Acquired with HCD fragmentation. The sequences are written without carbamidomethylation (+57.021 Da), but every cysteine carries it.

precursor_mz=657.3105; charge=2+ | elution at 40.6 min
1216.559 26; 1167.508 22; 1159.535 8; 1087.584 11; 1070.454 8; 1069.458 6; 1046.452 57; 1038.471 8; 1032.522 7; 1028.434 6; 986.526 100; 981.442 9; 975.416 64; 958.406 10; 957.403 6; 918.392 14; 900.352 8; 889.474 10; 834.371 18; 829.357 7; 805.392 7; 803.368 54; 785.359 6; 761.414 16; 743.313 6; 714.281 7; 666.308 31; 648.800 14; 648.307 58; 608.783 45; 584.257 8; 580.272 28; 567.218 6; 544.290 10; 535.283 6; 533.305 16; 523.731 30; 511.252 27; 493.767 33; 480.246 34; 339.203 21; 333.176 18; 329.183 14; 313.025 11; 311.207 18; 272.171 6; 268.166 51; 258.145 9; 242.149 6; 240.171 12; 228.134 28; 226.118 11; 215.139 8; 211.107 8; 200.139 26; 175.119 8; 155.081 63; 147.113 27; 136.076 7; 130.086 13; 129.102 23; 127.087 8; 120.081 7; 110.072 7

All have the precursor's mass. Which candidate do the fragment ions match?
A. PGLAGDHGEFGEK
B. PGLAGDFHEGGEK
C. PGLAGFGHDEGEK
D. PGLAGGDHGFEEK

A: PGLAGDHGEFGEK. b and y ions with a match: 23 for A, 19 for B, 17 for C and 15 for D.

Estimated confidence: near certain
Annotated peaks: 147.113: y1 | 333.176: y3 | 480.246: y4 | 666.308: y6 | 803.368: y7 | 918.392: y8 | 975.416: y9 | 1046.452: y10 | 523.731: y10++ | 1159.535: y11 | 580.272: y11++ | 1216.559: y12 | 608.783: y12++ | 155.081: b2 | 268.166: b3 | 339.203: b4 | 511.252: b6 | 648.307: b7 | 834.371: b9 | 981.442: b10 | 1038.471: b11 | 1167.508: b12 | 584.257: b12++ | 129.102: y1-H2O | 130.086: y1-NH3 | 258.145: y2-H2O | 785.359: y7-H2O | 957.403: y9-H2O | 1028.434: y10-H2O | 127.087: a2 | 240.171: a3 | 311.207: a4 | 648.800: prec-NH3++ | 242.149: internal-GLA | 110.072: immonium H | 120.081: immonium F